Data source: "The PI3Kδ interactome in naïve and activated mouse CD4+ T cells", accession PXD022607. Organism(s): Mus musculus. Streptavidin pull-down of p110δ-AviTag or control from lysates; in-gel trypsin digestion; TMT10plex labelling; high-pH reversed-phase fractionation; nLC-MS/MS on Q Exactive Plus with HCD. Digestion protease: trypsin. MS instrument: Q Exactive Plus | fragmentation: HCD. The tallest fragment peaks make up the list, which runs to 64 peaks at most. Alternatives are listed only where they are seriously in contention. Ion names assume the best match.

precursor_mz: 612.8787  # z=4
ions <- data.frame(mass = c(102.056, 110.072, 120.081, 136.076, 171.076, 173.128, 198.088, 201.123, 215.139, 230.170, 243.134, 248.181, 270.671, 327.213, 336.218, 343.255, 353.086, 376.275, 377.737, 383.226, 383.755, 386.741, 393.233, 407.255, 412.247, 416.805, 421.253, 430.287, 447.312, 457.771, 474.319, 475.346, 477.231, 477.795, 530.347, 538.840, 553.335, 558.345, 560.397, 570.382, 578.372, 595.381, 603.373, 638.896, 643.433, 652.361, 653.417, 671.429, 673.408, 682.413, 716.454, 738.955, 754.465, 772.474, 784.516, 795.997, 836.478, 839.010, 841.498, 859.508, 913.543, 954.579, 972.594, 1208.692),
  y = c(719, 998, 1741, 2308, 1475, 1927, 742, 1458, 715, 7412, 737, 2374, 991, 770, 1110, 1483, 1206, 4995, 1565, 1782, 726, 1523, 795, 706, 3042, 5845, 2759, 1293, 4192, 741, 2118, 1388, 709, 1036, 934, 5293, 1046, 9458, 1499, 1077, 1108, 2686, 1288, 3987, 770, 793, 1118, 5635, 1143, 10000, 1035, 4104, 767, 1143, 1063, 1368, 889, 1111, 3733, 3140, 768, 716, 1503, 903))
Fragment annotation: 376.275 y1 | 475.346 y2 | 416.805 y3 2+ | 474.319 y4 2+ | 538.840 y5 2+ | 595.381 y6 2+ | 638.896 y7 2+ | 682.413 y8 2+ | 738.955 y9 2+ | 839.010 y11 2+ | 343.255 b1 | 430.287 b2 | 558.345 b3 | 671.429 b4 | 772.474 b5 | 859.508 b6 | 972.594 b7 | 673.408 y8-H2O 2+ | 653.417 b4-H2O | 754.465 b5-H2O | 841.498 b6-H2O | 954.579 b7-H2O | 530.347 a3 | 643.433 a4 | 173.128 internal-SL-CO | 201.123 internal-SL | 215.139 internal-LT | 243.134 internal-IE | 102.056 imm(E) | 230.170 cleaved tag
Rank 1: [TMT6plex]-LSQLTSLLSSIEDK[TMT6plex]VK[TMT6plex], high
Monoisotopic mass: 2447.4819 Da
Precursor error: +1.5 ppm
Matched intensity: 65%
Backbone bonds with an ion: 15 of 15
Organism: Mus musculus
Order not shown by the fragments: none